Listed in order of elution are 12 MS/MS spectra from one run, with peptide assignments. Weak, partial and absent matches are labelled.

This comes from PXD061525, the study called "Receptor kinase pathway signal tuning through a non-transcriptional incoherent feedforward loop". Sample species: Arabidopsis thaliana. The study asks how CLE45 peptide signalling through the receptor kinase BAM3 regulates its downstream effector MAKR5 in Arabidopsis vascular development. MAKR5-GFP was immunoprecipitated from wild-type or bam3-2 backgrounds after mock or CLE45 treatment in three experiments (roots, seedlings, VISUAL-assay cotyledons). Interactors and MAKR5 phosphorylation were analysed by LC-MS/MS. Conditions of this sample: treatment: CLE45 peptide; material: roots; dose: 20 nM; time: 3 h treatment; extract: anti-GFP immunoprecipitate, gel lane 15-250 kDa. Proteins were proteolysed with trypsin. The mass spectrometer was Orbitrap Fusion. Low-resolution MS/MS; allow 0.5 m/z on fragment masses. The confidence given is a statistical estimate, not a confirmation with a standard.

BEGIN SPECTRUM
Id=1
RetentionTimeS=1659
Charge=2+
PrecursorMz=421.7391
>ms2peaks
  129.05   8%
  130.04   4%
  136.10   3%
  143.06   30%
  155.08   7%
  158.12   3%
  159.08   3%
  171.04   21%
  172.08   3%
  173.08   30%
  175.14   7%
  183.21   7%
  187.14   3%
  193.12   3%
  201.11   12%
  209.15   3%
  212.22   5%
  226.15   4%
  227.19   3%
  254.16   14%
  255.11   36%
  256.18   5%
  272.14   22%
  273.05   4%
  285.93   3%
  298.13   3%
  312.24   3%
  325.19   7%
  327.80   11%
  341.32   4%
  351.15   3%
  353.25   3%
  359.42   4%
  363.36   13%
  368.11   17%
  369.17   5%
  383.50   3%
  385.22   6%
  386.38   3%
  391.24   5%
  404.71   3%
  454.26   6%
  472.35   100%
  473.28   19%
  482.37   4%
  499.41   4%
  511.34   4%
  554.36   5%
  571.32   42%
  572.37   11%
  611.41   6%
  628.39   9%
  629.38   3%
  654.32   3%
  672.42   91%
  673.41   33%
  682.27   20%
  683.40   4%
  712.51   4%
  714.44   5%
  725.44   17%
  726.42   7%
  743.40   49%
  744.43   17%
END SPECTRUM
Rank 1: no reliable match

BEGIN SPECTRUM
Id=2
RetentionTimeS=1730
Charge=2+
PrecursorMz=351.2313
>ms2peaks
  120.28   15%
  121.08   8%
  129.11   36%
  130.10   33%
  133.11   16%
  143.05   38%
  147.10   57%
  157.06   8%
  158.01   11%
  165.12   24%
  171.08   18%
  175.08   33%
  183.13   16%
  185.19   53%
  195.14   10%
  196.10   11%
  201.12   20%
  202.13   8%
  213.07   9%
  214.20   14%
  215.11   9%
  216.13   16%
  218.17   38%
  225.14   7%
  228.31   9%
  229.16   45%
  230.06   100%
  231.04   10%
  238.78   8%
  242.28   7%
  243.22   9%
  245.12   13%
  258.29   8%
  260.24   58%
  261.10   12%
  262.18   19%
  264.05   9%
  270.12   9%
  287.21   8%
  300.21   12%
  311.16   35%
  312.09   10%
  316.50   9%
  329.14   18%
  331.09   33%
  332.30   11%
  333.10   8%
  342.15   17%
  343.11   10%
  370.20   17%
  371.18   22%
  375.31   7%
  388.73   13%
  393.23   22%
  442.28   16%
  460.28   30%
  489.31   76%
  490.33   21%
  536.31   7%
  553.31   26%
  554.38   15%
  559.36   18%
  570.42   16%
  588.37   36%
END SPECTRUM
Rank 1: unassigned

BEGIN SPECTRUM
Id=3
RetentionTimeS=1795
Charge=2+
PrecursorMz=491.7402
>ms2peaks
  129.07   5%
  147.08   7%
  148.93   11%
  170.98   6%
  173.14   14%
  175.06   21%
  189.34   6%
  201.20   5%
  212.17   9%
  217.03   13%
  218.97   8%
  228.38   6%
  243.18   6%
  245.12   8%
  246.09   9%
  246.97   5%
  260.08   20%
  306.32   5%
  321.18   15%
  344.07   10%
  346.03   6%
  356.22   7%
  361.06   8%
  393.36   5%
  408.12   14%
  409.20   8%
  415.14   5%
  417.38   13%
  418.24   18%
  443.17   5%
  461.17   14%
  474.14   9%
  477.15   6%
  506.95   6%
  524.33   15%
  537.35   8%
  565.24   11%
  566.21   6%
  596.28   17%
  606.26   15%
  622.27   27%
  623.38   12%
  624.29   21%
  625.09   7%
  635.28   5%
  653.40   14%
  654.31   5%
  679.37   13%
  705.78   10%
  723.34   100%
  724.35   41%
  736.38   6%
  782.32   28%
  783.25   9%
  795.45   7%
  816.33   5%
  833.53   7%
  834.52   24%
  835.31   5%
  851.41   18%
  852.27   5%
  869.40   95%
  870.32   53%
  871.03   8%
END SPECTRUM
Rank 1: no confident match

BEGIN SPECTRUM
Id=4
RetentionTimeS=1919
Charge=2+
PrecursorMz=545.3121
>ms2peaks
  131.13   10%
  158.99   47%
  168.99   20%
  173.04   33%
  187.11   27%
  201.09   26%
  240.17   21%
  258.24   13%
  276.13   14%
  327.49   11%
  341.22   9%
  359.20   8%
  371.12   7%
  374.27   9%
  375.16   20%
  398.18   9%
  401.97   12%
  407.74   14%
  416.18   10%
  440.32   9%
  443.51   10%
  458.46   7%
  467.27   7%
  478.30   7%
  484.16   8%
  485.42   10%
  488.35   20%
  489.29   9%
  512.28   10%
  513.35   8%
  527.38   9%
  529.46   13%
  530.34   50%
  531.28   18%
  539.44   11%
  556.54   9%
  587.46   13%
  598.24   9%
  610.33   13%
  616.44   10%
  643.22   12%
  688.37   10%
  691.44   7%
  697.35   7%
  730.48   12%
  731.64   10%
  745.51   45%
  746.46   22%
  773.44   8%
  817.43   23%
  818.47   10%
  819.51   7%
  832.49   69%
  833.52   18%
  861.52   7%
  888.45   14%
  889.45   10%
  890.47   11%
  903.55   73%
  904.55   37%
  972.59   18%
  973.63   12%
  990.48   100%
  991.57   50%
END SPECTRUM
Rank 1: VSASGTVLVEK [99%]
Modified residues: none; Formula: C47H84N12O17; Stretches of unproven order: E10-K11
Fragment annotation: 158.99 [a2] | 187.11 [b2] | 240.17 [b3-H2O] | 258.24 [b3] | 276.13 [y2] | 375.16 [y3] | 488.35 [y4] | 587.46 [y5] | 688.37 [y6] | 697.35 [b8-H2O] | 745.51 [y7] | 746.46 [y7 isotope] | 832.49 [y8] | 833.52 [y8 isotope] | 903.55 [y9] | 904.55 [y9 isotope] | 972.59 [y10-H2O] | 973.63 [y10-H2O isotope] | 990.48 [y10] | 991.57 [y10 isotope]

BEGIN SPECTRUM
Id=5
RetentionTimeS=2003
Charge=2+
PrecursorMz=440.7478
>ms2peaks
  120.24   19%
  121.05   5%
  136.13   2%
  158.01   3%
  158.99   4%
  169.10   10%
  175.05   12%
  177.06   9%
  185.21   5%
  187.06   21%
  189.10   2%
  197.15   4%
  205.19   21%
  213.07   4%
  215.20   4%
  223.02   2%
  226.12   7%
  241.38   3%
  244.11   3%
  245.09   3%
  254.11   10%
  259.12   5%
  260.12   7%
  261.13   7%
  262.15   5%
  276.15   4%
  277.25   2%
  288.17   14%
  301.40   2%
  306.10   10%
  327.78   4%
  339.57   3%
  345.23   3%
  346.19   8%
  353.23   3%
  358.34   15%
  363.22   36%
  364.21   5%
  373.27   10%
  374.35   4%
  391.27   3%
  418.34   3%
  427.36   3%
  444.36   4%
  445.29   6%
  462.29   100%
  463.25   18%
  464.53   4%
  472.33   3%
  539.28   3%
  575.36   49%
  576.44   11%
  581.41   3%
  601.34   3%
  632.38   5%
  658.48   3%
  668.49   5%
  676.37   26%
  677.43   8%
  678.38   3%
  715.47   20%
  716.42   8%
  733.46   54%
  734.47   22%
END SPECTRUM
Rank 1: FGTIVSTR [98%]
Modified residues: none; Formula: C39H65N11O12; Stretches of unproven order: none
Fragment annotation: 175.05 [y1] | 177.06 [a2] | 187.06 [b2-H2O] | 205.19 [b2] | 259.12 [y2-NH3] | 276.15 [y2] | 288.17 [b3-H2O] | 306.10 [b3] | 345.23 [y3-H2O] | 346.19 [y3-NH3] | 358.34 [y7-H2O 2+] | 363.22 [y3] | 364.21 [y3 isotope] | 391.27 [a4] | 444.36 [y4-H2O] | 445.29 [y4-NH3] | 462.29 [y4] | 463.25 [y4 isotope] | 575.36 [y5] | 576.44 [y5 isotope] | 658.48 [y6-H2O] | 676.37 [y6] | 677.43 [y6 isotope] | 715.47 [y7-H2O] | 733.46 [y7] | 734.47 [y7 isotope]

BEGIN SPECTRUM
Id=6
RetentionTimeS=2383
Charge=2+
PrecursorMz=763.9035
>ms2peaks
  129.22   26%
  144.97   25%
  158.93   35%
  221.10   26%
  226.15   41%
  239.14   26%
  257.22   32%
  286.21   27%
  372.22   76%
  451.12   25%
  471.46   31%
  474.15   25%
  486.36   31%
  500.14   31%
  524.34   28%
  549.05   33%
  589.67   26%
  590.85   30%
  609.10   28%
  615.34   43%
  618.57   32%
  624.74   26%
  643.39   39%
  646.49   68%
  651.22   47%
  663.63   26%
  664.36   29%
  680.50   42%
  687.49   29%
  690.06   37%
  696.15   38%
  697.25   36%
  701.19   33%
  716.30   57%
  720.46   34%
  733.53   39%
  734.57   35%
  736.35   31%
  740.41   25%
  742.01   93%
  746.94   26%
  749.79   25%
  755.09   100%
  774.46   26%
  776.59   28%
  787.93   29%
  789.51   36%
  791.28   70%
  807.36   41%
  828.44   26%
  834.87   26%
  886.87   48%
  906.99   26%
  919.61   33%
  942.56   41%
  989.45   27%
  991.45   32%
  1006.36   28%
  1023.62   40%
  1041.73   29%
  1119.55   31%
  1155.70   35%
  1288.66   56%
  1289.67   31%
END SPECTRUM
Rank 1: HTAAELLAYANPQK [90%]
Modified residues: none; Formula: C68H107N19O21; Stretches of unproven order: H1-T2, A3-L7, Y9-A10, P12-K14
Fragment annotation: 221.10 [b2-H2O] | 239.14 [b2] | 257.22 [y2-H2O] | 372.22 [y3] | 486.36 [y4] | 720.46 [y6] | 736.35 [b7] | 755.09 [prec-H2O 2+] | 774.46 [y7-NH3] | 791.28 [y7] | 807.36 [b8] | 1041.73 [b10] | 1155.70 [b11] | 1288.66 [y12] | 1289.67 [y12 isotope]

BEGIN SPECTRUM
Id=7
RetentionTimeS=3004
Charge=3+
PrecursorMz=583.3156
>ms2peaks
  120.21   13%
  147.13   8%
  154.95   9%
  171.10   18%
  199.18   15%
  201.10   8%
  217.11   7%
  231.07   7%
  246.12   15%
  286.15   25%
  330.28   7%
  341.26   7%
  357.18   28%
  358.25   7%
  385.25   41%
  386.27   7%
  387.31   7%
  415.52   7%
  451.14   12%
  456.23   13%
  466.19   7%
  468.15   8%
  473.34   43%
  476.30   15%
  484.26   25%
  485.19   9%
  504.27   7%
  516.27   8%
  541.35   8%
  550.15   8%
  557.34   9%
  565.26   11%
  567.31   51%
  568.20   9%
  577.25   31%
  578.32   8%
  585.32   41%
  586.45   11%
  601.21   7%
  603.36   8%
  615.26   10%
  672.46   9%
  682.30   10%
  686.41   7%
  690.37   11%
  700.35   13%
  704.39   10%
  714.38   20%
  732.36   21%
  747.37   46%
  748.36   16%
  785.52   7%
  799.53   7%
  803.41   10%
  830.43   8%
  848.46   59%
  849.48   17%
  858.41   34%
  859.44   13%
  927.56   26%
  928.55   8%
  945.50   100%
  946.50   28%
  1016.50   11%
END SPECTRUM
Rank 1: unknown

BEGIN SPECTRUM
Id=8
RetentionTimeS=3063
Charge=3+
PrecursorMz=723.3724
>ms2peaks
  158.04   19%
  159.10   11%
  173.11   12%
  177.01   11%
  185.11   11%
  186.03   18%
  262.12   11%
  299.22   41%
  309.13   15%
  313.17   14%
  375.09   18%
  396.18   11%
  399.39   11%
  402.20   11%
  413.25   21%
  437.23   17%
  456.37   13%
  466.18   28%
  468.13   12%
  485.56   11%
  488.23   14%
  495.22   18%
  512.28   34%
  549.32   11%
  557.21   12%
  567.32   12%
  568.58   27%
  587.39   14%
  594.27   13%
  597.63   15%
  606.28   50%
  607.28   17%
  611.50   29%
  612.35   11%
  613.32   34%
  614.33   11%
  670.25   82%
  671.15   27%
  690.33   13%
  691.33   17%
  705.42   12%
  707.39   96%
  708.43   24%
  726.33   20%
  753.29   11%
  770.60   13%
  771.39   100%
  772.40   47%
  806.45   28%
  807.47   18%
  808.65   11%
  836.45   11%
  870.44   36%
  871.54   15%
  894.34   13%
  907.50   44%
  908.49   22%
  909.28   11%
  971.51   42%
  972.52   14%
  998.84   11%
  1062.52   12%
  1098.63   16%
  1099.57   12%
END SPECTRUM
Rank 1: NAINVVLTSADVTVTGFGM[Oxidation]SR [99%]
Modified residues: oxidation on M19; Formula: C92H154N26O32S; Stretches of unproven order: N1-A2, L7-D11, G18-M19, S20-R21
Fragment annotation: 158.04 [a2 or y1-NH3] | 186.03 [b2] | 262.12 [y2] | 299.22 [b3] | 396.18 [b4-NH3] | 413.25 [b4] | 466.18 [y4] | 512.28 [b5] | 611.50 [b6] | 612.35 [b6 isotope] | 613.32 [y5] | 614.33 [y5 isotope] | 670.25 [y6] | 671.15 [y6 isotope] | 707.39 [b7-NH3] | 708.43 [b7-NH3 isotope] | 771.39 [y7] | 772.40 [y7 isotope] | 870.44 [y8] | 871.54 [y8 isotope] | 971.51 [y9] | 972.52 [y9 isotope] | 1098.63 [b11] | 1099.57 [b11 isotope]

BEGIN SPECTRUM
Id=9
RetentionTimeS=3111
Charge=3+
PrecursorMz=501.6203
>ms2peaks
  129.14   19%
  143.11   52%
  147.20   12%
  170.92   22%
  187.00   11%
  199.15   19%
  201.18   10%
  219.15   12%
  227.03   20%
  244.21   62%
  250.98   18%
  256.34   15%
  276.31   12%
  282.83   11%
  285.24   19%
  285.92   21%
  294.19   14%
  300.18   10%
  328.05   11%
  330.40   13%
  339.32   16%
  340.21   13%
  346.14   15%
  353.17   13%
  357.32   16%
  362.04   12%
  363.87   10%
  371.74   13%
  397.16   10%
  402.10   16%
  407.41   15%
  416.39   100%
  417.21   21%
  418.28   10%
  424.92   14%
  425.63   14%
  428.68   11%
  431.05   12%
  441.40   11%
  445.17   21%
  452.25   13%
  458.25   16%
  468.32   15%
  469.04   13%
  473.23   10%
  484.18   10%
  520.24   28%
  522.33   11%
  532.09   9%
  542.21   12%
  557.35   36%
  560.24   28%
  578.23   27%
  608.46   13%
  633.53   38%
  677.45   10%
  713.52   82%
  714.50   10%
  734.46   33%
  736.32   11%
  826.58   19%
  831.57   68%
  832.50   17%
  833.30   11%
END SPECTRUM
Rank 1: ESFVDVIGVVTLPK [99%]
Modified residues: none; Formula: C70H115N15O21; Stretches of unproven order: E1-D5, G8-V9
Fragment annotation: 129.14 [y1-H2O] | 147.20 [y1] | 199.15 [b2-H2O] | 244.21 [y2] | 339.32 [y3-H2O or b6 2+] | 346.14 [b3-H2O] | 357.32 [y3] | 458.25 [y4] | 557.35 [y5] | 560.24 [b5-H2O] | 578.23 [b5] | 713.52 [y7] | 714.50 [y7 isotope] | 826.58 [y8]

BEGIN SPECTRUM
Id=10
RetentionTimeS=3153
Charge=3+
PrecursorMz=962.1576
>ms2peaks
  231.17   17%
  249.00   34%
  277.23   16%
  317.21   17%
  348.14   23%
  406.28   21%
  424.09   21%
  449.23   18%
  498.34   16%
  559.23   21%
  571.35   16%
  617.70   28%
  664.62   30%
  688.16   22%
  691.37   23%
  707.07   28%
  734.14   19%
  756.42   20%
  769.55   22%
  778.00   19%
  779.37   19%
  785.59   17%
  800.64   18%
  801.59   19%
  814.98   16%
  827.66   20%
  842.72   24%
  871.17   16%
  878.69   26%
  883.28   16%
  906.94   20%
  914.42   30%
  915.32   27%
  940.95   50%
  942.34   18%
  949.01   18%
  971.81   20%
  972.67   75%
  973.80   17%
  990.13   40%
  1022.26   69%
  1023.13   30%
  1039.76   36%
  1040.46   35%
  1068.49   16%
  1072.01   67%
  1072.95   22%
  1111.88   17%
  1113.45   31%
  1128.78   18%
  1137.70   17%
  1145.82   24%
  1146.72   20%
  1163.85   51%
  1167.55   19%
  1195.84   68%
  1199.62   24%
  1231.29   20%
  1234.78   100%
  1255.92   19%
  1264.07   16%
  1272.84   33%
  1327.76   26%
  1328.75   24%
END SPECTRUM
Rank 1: EFFATM[Oxidation]VVDAVM[Oxidation]AIGNDDRLNLIGIK [90%]
Modified residues: oxidation on M6 and oxidation on M12; Formula: C127H206N32O40S2; Stretches of unproven order: E1-F2, T5-M6, D9-M12, A13-I14, G15-I23, G24-K26
Fragment annotation: 249.00 [a2] | 277.23 [b2] | 317.21 [y3] | 406.28 [b3-H2O] | 424.09 [b3] | 664.62 [y12 2+] | 756.42 [y14 2+] | 779.37 [b14 2+] | 972.67 [y18 2+] | 1022.26 [y19 2+] | 1072.01 [y20 2+] | 1195.84 [y22 2+] | 1231.29 [y23 2+] | 1327.76 [y12] | 1328.75 [y12 isotope]

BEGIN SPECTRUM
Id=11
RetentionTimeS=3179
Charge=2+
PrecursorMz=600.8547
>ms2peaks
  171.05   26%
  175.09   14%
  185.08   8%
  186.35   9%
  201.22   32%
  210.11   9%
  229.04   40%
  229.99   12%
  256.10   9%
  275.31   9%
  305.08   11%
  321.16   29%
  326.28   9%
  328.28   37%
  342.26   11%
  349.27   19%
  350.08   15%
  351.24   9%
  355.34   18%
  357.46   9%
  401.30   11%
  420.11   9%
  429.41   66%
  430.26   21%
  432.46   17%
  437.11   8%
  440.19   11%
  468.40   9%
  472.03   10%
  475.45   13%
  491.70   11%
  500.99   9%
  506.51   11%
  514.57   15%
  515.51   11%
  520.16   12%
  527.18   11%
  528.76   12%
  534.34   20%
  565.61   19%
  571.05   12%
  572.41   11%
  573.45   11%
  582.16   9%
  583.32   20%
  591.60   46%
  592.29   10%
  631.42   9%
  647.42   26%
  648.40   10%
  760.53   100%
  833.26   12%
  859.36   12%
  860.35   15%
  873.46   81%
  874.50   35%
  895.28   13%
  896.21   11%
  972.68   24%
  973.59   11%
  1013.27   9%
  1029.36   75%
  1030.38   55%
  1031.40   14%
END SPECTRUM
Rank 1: DLVIILEVMR [90%]
Modified residues: none; Formula: C54H97N13O15S; Stretches of unproven order: D1-L2, E7-M9
Fragment annotation: 175.09 [y1] | 201.22 [a2] | 229.04 [b2] | 328.28 [b3] | 534.34 [y4] | 591.60 [prec-H2O 2+] | 647.42 [y5] | 648.40 [y5 isotope] | 760.53 [y6] | 873.46 [y7] | 874.50 [y7 isotope] | 972.68 [y8] | 973.59 [y8 isotope]

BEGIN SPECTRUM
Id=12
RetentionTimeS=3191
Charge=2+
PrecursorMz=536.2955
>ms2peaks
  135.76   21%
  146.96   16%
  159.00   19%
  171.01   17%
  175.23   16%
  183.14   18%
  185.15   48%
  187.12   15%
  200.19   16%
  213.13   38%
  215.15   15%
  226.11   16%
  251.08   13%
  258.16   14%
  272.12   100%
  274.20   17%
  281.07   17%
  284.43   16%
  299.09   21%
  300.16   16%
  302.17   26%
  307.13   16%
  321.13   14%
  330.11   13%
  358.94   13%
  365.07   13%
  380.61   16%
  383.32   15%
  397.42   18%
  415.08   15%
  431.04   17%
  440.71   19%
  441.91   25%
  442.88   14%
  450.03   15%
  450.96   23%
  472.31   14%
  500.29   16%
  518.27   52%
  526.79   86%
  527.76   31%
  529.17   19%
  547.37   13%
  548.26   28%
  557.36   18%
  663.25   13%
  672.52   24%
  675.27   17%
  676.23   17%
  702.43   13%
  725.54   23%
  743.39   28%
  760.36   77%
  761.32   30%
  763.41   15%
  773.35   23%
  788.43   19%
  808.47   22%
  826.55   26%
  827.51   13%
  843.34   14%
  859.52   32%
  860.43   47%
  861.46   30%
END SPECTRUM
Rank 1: no peptide assigned